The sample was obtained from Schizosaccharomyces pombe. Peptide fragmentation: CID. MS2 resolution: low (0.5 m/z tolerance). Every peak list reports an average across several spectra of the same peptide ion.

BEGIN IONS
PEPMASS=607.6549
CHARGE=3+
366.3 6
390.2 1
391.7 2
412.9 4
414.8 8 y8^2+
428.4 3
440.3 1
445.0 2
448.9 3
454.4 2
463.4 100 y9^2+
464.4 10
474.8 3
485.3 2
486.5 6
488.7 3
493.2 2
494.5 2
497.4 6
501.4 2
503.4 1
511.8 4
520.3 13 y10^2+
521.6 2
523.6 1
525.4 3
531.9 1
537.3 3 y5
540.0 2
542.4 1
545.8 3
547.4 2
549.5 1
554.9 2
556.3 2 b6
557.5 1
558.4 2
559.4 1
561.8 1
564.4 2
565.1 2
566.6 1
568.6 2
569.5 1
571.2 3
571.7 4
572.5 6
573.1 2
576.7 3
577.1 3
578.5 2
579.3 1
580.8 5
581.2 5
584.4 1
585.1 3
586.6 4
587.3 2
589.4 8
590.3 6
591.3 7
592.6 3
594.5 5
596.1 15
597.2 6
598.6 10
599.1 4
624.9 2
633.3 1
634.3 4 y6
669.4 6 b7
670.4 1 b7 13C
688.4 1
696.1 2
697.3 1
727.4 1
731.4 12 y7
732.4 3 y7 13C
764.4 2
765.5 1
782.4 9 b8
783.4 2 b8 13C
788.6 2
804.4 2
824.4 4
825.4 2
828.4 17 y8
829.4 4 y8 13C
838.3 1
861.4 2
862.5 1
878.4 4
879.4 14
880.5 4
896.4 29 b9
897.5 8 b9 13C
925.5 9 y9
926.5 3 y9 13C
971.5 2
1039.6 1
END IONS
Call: APTASQLLNPPPPSSSTR - high, 99%
Mods: none | Formula: C78H129N23O27 | Calculated monoisotopic mass: 1819.9428 Da | From protein: Probable sphingolipid long chain base-responsive protein pil1 (pil1, O74960) | Organism: Schizosaccharomyces pombe | Order not shown by the fragments: A1-Q6, S14-R18